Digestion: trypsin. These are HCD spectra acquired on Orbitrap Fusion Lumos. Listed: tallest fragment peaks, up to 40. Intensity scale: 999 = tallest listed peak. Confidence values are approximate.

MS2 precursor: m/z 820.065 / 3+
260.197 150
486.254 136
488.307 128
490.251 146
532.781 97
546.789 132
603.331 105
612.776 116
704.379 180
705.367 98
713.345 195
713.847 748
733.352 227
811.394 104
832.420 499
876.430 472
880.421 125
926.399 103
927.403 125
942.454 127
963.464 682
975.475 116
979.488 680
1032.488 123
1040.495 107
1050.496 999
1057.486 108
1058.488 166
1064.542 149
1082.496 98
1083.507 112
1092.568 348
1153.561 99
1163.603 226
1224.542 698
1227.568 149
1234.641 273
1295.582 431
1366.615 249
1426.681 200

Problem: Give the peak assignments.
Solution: {"260.197": "y2", "488.307": "y4", "603.331": "y5", "704.379": "y6", "876.430": "y8", "963.464": "y9", "1050.496": "y10", "1224.542": "y11", "612.776": "y11^2", "1295.582": "y12", "1366.615": "y13", "733.352": "b7", "832.420": "b8", "979.488": "b9", "490.251": "b9^2", "1092.568": "b10", "546.789": "b10^2", "1163.603": "b11", "1234.641": "b12", "1032.488": "y10-H2O", "811.394": "b16-H2O^2"}

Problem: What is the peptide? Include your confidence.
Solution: VKFDDGAVFLAAC[Propionamide]SSGDTDEVLK, good, 90%

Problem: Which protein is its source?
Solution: Protein phosphatase 1 regulatory subunit 12A (PPP1R12A, O14974), residues 36 to 58.

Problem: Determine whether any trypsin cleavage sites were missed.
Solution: 1 skipped, after K2.

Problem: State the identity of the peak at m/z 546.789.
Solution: That's b10^2 at m/z 546.789, in other words the first 10 residues (VKFDDGAVFL), charge 2+.

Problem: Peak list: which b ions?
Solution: b7, b8, b9, b10, b11 and b12.